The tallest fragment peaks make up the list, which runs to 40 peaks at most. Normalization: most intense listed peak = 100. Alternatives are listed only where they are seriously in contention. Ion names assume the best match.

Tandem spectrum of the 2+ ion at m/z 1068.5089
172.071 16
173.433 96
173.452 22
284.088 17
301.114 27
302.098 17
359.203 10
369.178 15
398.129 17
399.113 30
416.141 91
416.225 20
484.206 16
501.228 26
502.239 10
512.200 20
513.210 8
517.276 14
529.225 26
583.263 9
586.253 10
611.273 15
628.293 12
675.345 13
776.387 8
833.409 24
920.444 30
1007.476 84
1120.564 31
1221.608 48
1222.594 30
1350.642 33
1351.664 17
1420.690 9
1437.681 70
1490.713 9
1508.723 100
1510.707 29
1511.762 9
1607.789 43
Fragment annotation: y(3) 359.203, y(4) 416.225, y(5) 517.276, y(7) 675.345, y(8) 776.387, y(9) 833.409, y(10) 920.444, y(11) 1007.476, y(12) 1120.564, y(13) 1221.608, y(14) 1350.642, y(15) 1437.681, y(16) 1508.723, y(17) 1607.789, b(2) 172.071, b(3) 301.114, b(4) 416.141, b(5) 529.225, b(6) 628.293, y(16)-H2O 1490.713, b(3)-NH3 284.088, b(4)-H2O 398.129, b(4)-NH3 399.113, b(5)-NH3 512.200, b(6)-NH3 611.273, a(5) 501.228, internal GED 302.098
Putative peptide: NGEDIVASETISSGTGTTGPSR, 0.99
PTMs: none | Formula: C85H142N26O38 | Theoretical neutral mass: 2134.9978 Da | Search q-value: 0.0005 | Protein match: 2-hydroxyisocaproyl-CoA dehydratase activator (hadI, Q5U925) | Neutral mass: 2135.003 Da | Residues whose order the peaks leave open: N1-G2, G16-T17, P20-R22

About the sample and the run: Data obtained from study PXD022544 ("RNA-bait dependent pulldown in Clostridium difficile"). Origin (species): Clostridioides difficile 630. Sample details: strain: 630; material: cell lysate; extract: RNA-bait pull-down eluate (streptavidin beads). Protease used: trypsin. Measured on Orbitrap Fusion (HCD).